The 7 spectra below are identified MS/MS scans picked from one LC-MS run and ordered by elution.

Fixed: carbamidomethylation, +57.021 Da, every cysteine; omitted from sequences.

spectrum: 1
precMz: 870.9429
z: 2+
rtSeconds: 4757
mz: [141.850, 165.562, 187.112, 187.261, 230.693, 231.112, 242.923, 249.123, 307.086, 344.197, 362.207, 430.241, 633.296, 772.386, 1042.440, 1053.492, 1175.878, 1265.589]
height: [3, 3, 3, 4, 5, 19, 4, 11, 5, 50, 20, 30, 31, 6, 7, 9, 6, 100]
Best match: FTIIPDSGHAAAEPGTR selected as M+1
P(correct): 90%
Bonds covered: 6 of 16
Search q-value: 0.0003
Order not shown by the fragments: F1-T2, P5-D6, S7-H9, A10-E13, P14-R17
Assignments: 430.241 -> y4, 772.386 -> y8, 1053.492 -> y11, 1265.589 -> y13, 633.296 -> y13++, 249.123 -> b2, 362.207 -> b3, 231.112 -> b2-H2O, 344.197 -> b3-H2O

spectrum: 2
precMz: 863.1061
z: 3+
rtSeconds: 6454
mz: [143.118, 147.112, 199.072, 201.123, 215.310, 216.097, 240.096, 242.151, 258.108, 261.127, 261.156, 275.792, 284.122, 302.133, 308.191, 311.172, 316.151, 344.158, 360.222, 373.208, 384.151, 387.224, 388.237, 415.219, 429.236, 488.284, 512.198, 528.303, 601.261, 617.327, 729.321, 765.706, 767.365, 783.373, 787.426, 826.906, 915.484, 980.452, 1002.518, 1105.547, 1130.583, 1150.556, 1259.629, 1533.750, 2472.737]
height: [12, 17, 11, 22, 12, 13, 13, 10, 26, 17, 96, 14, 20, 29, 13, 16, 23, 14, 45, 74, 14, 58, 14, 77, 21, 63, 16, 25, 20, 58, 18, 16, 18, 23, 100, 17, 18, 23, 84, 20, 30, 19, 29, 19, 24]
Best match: VSDLIQTVAQGSQEQSQGIEQVNK selected as M+1
P(correct): 98%
Bonds covered: 13 of 23
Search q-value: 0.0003
Source protein: Chemotaxis protein (Bd0121, Q6MRG4)
Protein's organism: Bdellovibrio bacteriovorus
Order not shown by the fragments: V1-D3, Q6-Q13, G18-I19
Assignments: 147.112 -> y1, 261.156 -> y2, 360.222 -> y3, 488.284 -> y4, 617.327 -> y5, 787.426 -> y7, 915.484 -> y8, 1002.518 -> y9, 1130.583 -> y10, 1259.629 -> y11, 302.133 -> b3, 415.219 -> b4, 528.303 -> b5, 284.122 -> b3-H2O, 387.224 -> a4, 201.123 -> internal TV, 216.097 -> internal SQ, 240.096 -> internal QE-H2O, 242.151 -> internal IQ, 258.108 -> internal QE, 316.151 -> internal SDL, 344.158 -> internal QSQ, 429.236 -> internal SDLI

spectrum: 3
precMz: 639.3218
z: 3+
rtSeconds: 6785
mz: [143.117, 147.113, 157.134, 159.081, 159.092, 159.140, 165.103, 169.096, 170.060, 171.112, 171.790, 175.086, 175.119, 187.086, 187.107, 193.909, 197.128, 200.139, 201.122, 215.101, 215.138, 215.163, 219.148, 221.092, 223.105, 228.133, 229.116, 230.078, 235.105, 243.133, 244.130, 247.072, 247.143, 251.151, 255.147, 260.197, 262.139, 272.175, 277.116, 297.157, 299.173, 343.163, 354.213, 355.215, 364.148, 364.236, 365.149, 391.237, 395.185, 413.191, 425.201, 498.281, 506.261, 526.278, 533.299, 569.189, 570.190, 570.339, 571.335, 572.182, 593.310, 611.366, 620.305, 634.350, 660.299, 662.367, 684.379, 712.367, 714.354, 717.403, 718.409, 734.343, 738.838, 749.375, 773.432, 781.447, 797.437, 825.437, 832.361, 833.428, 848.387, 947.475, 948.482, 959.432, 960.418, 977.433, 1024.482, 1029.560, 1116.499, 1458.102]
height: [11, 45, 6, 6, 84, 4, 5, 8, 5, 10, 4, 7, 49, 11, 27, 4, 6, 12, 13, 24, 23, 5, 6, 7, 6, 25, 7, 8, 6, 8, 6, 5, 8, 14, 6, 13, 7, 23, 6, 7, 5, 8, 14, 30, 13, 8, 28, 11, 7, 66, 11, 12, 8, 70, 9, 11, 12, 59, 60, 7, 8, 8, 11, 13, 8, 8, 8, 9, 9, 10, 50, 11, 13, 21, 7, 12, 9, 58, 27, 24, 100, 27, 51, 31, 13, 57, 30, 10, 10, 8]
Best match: FQHLIWLEGGNNDMIK selected as M+1
P(correct): 99%
Bonds covered: 11 of 15
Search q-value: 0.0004
Source protein: Lipoprotein (B9G79_17815, A0A1Z3NCU9)
Protein's organism: Bdellovibrio bacteriovorus
Order not shown by the fragments: F1-H3, I5-W6
Assignments: 147.113 -> y1, 260.197 -> y2, 391.237 -> y3, 506.261 -> y4, 620.305 -> y5, 734.343 -> y6, 848.387 -> y8, 977.433 -> y9, 413.191 -> b3, 526.278 -> b4, 825.437 -> b6, 959.432 -> y9-H2O, 960.418 -> y9-NH3, 395.185 -> b3-H2O, 498.281 -> a4, 797.437 -> a6, 364.236 -> internal HLI, 159.092 -> imm. W

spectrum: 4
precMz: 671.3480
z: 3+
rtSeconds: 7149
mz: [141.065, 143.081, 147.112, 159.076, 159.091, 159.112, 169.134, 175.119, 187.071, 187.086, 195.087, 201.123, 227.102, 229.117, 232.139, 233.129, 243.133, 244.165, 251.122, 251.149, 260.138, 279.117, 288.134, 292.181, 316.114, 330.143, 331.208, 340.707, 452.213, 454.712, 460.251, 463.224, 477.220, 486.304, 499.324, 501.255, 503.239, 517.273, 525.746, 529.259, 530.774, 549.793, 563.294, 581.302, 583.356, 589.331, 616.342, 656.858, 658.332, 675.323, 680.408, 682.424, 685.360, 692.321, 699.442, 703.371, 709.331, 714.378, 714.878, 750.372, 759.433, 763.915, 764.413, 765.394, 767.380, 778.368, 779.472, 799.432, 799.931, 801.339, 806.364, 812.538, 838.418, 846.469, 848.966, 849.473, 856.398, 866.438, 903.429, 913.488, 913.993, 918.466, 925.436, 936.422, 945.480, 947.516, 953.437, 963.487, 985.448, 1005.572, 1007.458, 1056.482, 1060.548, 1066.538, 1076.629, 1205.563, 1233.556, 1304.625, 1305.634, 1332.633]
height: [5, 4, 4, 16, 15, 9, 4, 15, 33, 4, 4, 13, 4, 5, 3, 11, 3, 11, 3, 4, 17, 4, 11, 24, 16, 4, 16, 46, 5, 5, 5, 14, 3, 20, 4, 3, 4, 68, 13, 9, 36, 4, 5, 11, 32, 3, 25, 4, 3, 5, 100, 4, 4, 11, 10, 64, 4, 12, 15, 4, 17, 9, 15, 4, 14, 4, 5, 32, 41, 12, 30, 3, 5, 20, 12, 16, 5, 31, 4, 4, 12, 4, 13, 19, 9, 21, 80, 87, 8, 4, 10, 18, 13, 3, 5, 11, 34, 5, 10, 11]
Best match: GEEVAVLTDAPEVPPPITR with a sodium ion in place of a proton (+21.982 Da); the site is not settled
P(correct): 90%
Source protein: Copper-containing nitrite reductase (B9G79_06270, A0A1Z3N6X4)
Protein's organism: Bdellovibrio bacteriovorus
Assignments: 175.119 -> y1, 486.304 -> y4, 583.356 -> y5, 292.181 -> y5++, 680.408 -> y6, 340.707 -> y6++, 779.472 -> y7, 1005.572 -> y9, 714.378 -> y13++, 763.915 -> y14++, 848.966 -> y16++, 913.488 -> y17++, 187.071 -> b2, 316.114 -> b3, 936.422 -> b9, 1007.458 -> b10, 1233.556 -> b12, 1332.633 -> b13, 159.076 -> a2, 1205.563 -> a12, 1304.625 -> a13, 714.878 -> y13++ 13C, 764.413 -> y14++ 13C, 849.473 -> y16++ 13C

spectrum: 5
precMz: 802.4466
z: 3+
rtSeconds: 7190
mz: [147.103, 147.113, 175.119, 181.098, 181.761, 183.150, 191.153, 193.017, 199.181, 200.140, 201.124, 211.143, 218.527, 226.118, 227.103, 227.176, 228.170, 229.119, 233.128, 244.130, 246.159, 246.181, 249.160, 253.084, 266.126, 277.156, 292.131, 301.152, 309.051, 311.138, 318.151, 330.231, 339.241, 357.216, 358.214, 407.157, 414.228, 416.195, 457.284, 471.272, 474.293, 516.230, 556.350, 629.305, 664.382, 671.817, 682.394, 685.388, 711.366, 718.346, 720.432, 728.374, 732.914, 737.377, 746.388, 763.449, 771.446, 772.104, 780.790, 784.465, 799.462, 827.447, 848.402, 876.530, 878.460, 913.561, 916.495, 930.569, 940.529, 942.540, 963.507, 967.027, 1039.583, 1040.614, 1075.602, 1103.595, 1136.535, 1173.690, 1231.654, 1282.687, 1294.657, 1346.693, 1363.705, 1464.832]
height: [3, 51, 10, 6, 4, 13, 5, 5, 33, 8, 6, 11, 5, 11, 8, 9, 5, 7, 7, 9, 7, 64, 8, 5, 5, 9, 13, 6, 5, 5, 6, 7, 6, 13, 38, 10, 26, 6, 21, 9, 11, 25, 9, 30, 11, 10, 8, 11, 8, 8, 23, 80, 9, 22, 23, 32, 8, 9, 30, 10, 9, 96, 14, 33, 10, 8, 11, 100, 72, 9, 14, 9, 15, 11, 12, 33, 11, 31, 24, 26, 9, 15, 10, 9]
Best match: M[Oxidation]RPDLVVLYQDKPIFVVEVK selected as M+1
P(correct): 99%
Bonds covered: 14 of 19
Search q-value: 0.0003
Source protein: Restriction endonuclease type I HsdR N-terminal domain-containing protein (Bd2673, Q6MJU5)
Protein's organism: Bdellovibrio bacteriovorus
Order not shown by the fragments: M1-D4, P13-I14, V17-E18
Assignments: 147.113 -> y1, 246.181 -> y2, 474.293 -> y4, 720.432 -> y6, 930.569 -> y8, 1173.690 -> y10, 732.914 -> y12++, 516.230 -> b4, 629.305 -> b5, 728.374 -> b6, 827.447 -> b7, 414.228 -> b7++, 940.529 -> b8, 1103.595 -> b9, 1231.654 -> b10, 1346.693 -> b11, 916.495 -> b15++, 228.170 -> y2-H2O, 357.216 -> y3-H2O, 664.382 -> b6-CH4SO, 763.449 -> b7-CH4SO, 876.530 -> b8-CH4SO, 1282.687 -> b11-CH4SO, 1075.602 -> a9, 780.790 -> prec-CH4SO+++, 183.150 -> internal PI-CO, 201.124 -> internal DL-CO, 211.143 -> internal PI, 229.119 -> internal DL, 244.130 -> internal DK, 249.160 -> internal LY-CO, 277.156 -> internal LY, 292.131 -> internal YQ, 339.241 -> internal KPI, 358.214 -> internal PIF, 407.157 -> internal YQD, 457.284 -> internal PIFV, 556.350 -> internal PIFVV

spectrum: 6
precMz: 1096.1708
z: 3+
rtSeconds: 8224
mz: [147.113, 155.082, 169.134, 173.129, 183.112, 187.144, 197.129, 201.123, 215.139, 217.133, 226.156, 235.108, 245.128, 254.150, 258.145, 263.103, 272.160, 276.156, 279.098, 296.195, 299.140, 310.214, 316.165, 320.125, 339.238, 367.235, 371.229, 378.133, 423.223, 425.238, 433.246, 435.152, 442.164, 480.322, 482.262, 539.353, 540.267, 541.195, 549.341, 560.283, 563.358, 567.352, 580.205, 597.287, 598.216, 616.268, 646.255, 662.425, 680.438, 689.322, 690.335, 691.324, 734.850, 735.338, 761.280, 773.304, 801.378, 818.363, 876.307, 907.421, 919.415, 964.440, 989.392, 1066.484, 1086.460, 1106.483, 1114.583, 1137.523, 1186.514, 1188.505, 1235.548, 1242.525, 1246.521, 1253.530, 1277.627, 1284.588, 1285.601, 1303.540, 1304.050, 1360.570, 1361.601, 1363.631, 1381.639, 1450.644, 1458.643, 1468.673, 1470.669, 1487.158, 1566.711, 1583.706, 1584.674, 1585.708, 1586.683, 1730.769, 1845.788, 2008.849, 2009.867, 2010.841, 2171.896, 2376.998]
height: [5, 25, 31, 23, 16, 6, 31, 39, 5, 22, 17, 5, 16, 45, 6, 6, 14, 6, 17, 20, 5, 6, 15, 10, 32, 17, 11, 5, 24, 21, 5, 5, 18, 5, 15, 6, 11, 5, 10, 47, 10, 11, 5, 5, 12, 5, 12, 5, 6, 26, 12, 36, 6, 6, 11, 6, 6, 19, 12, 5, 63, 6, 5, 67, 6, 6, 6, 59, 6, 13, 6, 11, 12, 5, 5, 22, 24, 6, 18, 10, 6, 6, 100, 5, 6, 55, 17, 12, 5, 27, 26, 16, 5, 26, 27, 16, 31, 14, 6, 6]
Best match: VTIGPVIDN[Deamidated]GFYYDFDSPFAFTEEHFEK selected as M+1
P(correct): 90%
Bonds covered: 22 of 27
Source protein: Threonine--tRNA ligase (thrS, Q6MML0)
Protein's organism: Bdellovibrio bacteriovorus
Order not shown by the fragments: V1-T2, I3-G4, P5-V6, D8-N9, G10-F11
Assignments: 147.113 -> y1, 276.156 -> y2, 423.223 -> y3, 560.283 -> y4, 689.322 -> y5, 818.363 -> y6, 919.415 -> y7, 1066.484 -> y8, 1137.523 -> y9, 1284.588 -> y10, 1381.639 -> y11, 691.324 -> y11++, 1468.673 -> y12, 734.850 -> y12++, 1583.706 -> y13, 1730.769 -> y14, 1845.788 -> y15, 2008.849 -> y16, 2171.896 -> y17, 1086.460 -> y17++, 1188.505 -> y19++, 1303.540 -> y21++, 201.123 -> b2, 371.229 -> b4, 567.352 -> b6, 680.438 -> b7, 1114.583 -> b11, 1277.627 -> b12, 258.145 -> y2-H2O, 1363.631 -> y11-H2O, 1450.644 -> y12-H2O, 183.112 -> b2-H2O, 296.195 -> b3-H2O, 549.341 -> b6-H2O, 662.425 -> b7-H2O, 173.129 -> a2, 539.353 -> a6, 155.082 -> internal GP, 169.134 -> internal PV-CO, 187.144 -> internal TI-CO, 197.129 -> internal PV, 215.139 -> internal TI, 217.133 -> internal PF-CO, 235.108 -> internal DF-CO, 245.128 -> internal PF, 254.150 -> internal GPV, 263.103 -> internal DF, 272.160 -> internal TIG, 279.098 -> internal YD, 310.214 -> internal PVI, 316.165 -> internal PFA, 320.125 -> internal N[Deamidated]GF, 367.235 -> internal IGPV, 425.238 -> internal PVID, 435.152 -> internal DN[Deamidated]GF, 442.164 -> internal YYD, 540.267 -> internal PVIDN[Deamidated], 541.195 -> internal YDFD, 597.287 -> internal PVIDN[Deamidated]G, 1285.601 -> y10 13C, 1304.050 -> y21++ 13C, 2009.867 -> y16 13C

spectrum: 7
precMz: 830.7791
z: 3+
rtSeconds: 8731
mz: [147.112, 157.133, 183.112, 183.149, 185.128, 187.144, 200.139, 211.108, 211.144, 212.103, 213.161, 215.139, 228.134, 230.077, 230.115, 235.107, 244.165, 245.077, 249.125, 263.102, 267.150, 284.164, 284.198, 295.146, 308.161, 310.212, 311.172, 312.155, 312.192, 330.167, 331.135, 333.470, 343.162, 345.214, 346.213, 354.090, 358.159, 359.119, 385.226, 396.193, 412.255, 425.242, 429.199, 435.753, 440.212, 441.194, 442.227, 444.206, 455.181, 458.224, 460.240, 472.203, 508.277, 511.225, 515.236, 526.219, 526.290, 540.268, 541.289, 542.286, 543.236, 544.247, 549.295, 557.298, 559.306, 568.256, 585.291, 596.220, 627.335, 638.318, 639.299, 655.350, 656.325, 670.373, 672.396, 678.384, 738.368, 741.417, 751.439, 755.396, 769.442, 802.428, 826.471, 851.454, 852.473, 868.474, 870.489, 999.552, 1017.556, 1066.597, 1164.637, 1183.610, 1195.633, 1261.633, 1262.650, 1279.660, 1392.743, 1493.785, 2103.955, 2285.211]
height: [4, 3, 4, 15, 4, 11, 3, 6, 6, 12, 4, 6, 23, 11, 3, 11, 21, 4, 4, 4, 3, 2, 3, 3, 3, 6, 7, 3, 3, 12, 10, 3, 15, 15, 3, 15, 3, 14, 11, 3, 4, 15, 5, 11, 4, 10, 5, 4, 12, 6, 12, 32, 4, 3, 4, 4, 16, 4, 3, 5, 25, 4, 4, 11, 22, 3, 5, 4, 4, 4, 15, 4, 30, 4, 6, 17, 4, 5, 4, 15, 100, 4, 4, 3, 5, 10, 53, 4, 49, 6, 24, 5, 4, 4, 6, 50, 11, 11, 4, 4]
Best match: INDEIALVQTLDFFTPIVDTPK selected as M+1
P(correct): 85%
Could also be: INDEIAVLQTLDFFTPIVDTPK selected as M+1 [10%]
The order of two neighbouring residues is in doubt.
Bonds covered: 19 of 21
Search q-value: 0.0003
Source protein: Selenide, water dikinase (selD, Q6MK42)
Protein's organism: Bdellovibrio bacteriovorus
Order not shown by the fragments: I1-N2, L7-V8
Assignments (top candidate): 147.112 -> y1, 244.165 -> y2, 345.214 -> y3, 460.240 -> y4, 559.306 -> y5, 672.396 -> y6, 769.442 -> y7, 385.226 -> y7++, 870.489 -> y8, 435.753 -> y8++, 1017.556 -> y9, 1164.637 -> y10, 1279.660 -> y11, 1392.743 -> y12, 1493.785 -> y13, 228.134 -> b2, 343.162 -> b3, 472.203 -> b4, 585.291 -> b5, 656.325 -> b6, 868.474 -> b8, 442.227 -> y4-H2O, 541.289 -> y5-H2O, 542.286 -> y5-NH3, 751.439 -> y7-H2O, 852.473 -> y8-H2O, 999.552 -> y9-H2O, 1261.633 -> y11-H2O, 1262.650 -> y11-NH3, 802.428 -> y14-H2O++, 211.108 -> b2-NH3, 455.181 -> b4-NH3, 568.256 -> b5-NH3, 638.318 -> b6-H2O, 639.299 -> b6-NH3, 851.454 -> b8-NH3, 200.139 -> a2, 444.206 -> a4, 157.133 -> internal IA-CO, 183.149 -> internal PI-CO, 185.128 -> internal IA, 187.144 -> internal TL-CO, 211.144 -> internal PI, 212.103 -> internal QT-H2O, 213.161 -> internal LV, 215.139 -> internal TL, 230.077 -> internal ND, 230.115 -> internal QT, 235.107 -> internal DF-CO, 245.077 -> internal DE, 249.125 -> internal FT, 263.102 -> internal DF, 267.150 -> internal FF-CO, 284.198 -> internal ALV, 295.146 -> internal FF, 310.212 -> internal PIV, 312.155 -> internal TLD-H2O, 312.192 -> internal TPI, 330.167 -> internal TLD, 358.159 -> internal DEI, 359.119 -> internal NDE, 396.193 -> internal FFT, 412.255 -> internal ALVQ, 425.242 -> internal PIVD, 429.199 -> internal DEIA, 458.224 -> internal QTLD, 526.290 -> internal PIVDT

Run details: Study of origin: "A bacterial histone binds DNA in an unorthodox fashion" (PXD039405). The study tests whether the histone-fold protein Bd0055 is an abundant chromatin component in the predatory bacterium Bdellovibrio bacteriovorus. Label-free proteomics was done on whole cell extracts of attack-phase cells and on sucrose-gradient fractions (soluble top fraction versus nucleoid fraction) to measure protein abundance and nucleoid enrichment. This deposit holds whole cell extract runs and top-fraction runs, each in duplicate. Sample details: organism: Bdellovibrio bacteriovorus; material: cells; extract: whole cell extract; method: Q Exactive, HCD, 120 min gradient. The protease used was trypsin. The peptide ions were fragmented by HCD.